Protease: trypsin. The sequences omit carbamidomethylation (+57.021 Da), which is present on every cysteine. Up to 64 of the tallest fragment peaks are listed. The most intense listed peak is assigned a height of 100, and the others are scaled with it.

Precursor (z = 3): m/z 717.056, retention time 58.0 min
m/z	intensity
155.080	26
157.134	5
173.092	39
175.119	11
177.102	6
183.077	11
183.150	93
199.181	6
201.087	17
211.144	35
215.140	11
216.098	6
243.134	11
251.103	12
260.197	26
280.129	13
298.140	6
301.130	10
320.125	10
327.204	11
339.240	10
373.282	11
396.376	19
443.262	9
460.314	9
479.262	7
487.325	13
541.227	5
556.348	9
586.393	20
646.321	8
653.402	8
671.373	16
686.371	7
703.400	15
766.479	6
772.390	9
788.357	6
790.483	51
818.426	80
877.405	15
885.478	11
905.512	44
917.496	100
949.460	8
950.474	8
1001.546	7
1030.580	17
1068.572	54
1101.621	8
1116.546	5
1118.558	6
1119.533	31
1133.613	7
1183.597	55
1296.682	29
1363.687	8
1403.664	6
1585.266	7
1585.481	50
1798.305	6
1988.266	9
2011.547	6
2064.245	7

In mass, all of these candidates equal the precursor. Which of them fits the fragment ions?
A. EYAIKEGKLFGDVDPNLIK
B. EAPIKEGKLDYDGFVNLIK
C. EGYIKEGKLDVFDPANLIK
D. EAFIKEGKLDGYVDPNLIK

Pick B, EAPIKEGKLDYDGFVNLIK.

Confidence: secure
Interpreted peaks: 173.092 = a(2), 183.077 = b(2)-H2O, 183.150 = internal PI-CO, 201.087 = b(2), 211.144 = internal PI, 260.197 = y(2), 280.129 = b(3)-H2O, 298.140 = b(3), 320.125 = internal DGF, 327.204 = internal VNL, 339.240 = internal PIK, 373.282 = y(3), 443.262 = internal KEGK, 487.325 = y(4), 586.393 = y(5), 653.402 = internal PIKEGK, 790.483 = y(7), 905.512 = y(8), 1001.546 = y(18)-H2O^2, 1068.572 = y(9), 1183.597 = y(10), 1296.682 = y(11)